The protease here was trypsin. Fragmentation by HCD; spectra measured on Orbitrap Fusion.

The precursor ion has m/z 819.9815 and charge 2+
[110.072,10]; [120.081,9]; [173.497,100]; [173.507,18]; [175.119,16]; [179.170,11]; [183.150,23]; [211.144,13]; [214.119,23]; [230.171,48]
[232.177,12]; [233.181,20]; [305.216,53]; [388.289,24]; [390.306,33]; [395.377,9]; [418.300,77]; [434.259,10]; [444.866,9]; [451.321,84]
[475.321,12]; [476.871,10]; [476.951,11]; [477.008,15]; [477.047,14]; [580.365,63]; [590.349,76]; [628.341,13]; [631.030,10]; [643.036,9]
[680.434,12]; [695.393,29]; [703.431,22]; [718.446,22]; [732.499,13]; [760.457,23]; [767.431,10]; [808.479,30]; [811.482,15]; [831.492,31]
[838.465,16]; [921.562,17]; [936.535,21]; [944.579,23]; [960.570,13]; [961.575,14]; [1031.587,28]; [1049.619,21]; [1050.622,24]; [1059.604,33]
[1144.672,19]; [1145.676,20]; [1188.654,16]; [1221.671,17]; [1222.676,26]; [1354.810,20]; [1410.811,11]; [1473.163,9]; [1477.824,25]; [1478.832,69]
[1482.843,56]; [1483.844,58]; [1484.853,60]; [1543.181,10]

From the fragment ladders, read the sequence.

The precursor sits at m/z 819.9815 with charge 2+, so the neutral mass is 1637.948 Da.

y series, reading in from the C-terminus, initial value water plus a proton (19.018):
y1 451.321: +432.303 = K(+304.21)
y2 580.365: +129.044 = E
y3 695.393: +115.028 = D
y4 808.479: +113.086 = L/I
y ion 936.535: +128.056 = a mass that would fit Q, or A + G
y ion 1049.619: +113.084 = L/I
y ion 1221.671: +172.052 = a mass that would fit D + G
Intact peptide (MH+) less the final y ion: 417.28 = L/I with the terminal +304.21

From the N-terminus, the b series, with one proton (1.007) as its origin:
b1 418.300: +417.293 = L/I with the terminal +304.21
b2 475.321: +57.021 = G
b3 590.349: +115.028 = D
b4 703.431: +113.082 = L/I
b5 760.457: +57.026 = G
b6 831.492: +71.035 = A
b7 944.579: +113.087 = L/I
b8 1059.604: +115.025 = D
b9 1188.654: +129.050 = E
End of the b ladder to MH+ - H2O: 432.29 = K(+304.21)

Assigned peptide (tmtpro)-LGDLGAIDEK(tmtpro), theoretical mass 1637.949 Da. The mass differences alone cannot distinguish L from I.

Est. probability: 99%
Peak identities: 451.321 = y1 | 418.300 = b1 | 590.349 = b3 | 580.365 = y2 | 305.216 = whole tag | 390.306 = a1 | 1059.604 = b8 | 831.492 = b6 | 808.479 = y4 | 695.393 = y3 | 1222.676 = y9 isotope | 1050.622 = y7 isotope | 944.579 = b7 | 760.457 = b5 | 703.431 = b4 | 936.535 = y6 | 1049.619 = y7 | 1221.671 = y9 | 1188.654 = b9 | 475.321 = b2